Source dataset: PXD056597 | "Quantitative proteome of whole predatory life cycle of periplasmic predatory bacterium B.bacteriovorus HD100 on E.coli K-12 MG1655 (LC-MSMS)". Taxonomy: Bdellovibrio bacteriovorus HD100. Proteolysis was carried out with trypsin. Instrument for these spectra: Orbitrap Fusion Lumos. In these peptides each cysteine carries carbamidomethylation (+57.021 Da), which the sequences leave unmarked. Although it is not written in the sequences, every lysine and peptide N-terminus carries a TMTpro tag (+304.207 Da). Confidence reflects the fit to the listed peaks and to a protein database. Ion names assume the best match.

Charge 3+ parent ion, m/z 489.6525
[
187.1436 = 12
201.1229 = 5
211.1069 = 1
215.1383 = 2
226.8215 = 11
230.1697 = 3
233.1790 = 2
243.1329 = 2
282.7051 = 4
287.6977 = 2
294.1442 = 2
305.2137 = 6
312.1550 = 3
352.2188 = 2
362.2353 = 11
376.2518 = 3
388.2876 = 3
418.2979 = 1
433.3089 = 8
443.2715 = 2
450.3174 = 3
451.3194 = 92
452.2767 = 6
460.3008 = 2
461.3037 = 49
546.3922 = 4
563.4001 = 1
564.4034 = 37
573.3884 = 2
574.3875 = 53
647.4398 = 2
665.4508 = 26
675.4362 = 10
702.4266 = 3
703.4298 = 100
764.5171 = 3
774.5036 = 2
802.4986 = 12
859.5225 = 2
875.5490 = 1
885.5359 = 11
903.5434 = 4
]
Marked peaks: int. TL-CO at 187.1436, int. VT at 201.1229, int. TL at 215.1383, int. LE at 243.1329, y2(2+) at 282.7051, whole tag at 305.2137, b1 at 362.2353, a2 at 433.3089, y1 at 451.3194, b2 at 461.3037, a3 at 546.3922, y2 at 564.4034, b3 at 574.3875, y3-H2O at 647.4398, y3 at 665.4508, a4 at 675.4362, b4 at 703.4298, y4 at 764.5171, a5 at 774.5036, b5 at 802.4986, y5-H2O at 875.5490, b6-H2O at 885.5359, b6 at 903.5434
Peptide: GVLEVTLK
Certainty: 99%
Modifications: only the fixed ones
Precursor error: -0.6 ppm
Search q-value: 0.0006
Source protein: Endonuclease/exonuclease/phosphatase domain-containing protein (Bd2360, Q6MKM8)
Residues: 201-208
Protein's organism: Bdellovibrio bacteriovorus
Neutral mass: 1465.936 Da